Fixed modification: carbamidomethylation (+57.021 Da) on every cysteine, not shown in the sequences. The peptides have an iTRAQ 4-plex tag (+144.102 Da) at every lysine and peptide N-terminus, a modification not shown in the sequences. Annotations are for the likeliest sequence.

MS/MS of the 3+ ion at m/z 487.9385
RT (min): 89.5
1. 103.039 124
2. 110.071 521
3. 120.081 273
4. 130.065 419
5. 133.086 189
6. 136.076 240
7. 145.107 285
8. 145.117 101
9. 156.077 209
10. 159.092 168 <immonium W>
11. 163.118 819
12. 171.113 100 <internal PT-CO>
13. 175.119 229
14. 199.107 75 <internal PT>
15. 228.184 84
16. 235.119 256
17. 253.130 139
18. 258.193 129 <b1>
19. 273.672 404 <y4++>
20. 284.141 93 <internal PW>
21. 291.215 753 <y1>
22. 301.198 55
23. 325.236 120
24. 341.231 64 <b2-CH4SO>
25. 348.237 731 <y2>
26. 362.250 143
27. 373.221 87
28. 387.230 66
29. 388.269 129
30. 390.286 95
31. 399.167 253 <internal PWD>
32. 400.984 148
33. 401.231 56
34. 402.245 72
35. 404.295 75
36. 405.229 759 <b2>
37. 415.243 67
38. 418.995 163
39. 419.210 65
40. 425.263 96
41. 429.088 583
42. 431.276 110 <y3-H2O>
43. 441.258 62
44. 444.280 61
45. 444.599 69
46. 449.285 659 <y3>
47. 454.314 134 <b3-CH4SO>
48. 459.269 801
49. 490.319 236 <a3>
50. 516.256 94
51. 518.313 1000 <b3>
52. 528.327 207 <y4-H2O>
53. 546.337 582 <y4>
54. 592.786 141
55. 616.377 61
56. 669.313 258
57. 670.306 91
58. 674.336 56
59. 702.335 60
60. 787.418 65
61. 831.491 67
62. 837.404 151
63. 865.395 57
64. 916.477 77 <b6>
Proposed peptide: IM(ox)LPWDPTGK (confidence 99%)
Elemental formula: C62[13C]6H108N14[15N]2O17S; Theoretical neutral mass: 1460.7941 Da; Error: -0.3 ppm; Matched intensity: 45%; Bonds covered: 7 of 9; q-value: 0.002; Source protein: Small ribosomal subunit protein uS3 (RPS3, P23396); Protein's organism: Homo sapiens; Residues whose order the peaks leave open: P4-D6

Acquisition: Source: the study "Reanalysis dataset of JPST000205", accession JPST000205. The analysed material came from Homo sapiens. Recorded for this sample: strain: HCT116; material: cells; health: colorectal cancer; itraq mix: metastatic clone (116, 117) vs non-metastatic parent clone (114, 115). The digesting enzyme was trypsin. Measurements were performed with LTQ Orbitrap Velos as the instrument.